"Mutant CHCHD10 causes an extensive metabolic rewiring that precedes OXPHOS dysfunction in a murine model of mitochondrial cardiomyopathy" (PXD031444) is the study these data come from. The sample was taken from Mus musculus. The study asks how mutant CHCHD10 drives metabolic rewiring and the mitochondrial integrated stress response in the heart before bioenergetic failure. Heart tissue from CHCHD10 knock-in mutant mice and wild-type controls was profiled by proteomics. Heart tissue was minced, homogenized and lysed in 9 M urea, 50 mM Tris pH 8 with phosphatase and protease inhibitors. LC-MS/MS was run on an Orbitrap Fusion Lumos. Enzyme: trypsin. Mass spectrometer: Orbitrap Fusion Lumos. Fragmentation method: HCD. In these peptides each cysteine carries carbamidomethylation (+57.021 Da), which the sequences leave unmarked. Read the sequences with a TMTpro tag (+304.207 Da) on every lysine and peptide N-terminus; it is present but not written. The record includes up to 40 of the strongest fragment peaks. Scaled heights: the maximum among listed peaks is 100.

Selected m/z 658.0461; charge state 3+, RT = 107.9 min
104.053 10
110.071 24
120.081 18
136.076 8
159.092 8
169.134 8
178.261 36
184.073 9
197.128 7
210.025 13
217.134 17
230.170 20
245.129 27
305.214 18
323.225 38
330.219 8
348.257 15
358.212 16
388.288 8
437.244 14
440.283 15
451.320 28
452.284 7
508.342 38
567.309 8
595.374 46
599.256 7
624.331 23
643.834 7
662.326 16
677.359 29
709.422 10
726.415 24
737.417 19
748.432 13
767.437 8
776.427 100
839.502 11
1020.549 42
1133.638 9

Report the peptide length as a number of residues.
Residues: 12.

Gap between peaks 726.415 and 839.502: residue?
Here the gap is 113.087, a match for leucine or isoleucine (L/I) with its residue mass of 113.084.

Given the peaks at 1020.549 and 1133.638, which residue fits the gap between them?
Difference 113.089, in line with leucine or isoleucine (L/I) (residue mass 113.084).

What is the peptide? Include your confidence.
WEGVPFILMSGK
Est. probability: 0.99

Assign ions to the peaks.
104.053: imm(M) | 120.081: imm(F) | 159.092: imm(W) | 169.134: int. VP-CO | 197.128: int. VP | 217.134: int. PF-CO | 245.129: int. PF | 305.214: intact tag | 358.212: int. PFI | 451.320: y1 | 508.342: y2 | 595.374: y3 | 677.359: b3 | 726.415: y4 | 748.432: a4 | 776.427: b4 | 839.502: y5 | 1020.549: b6 | 1133.638: b7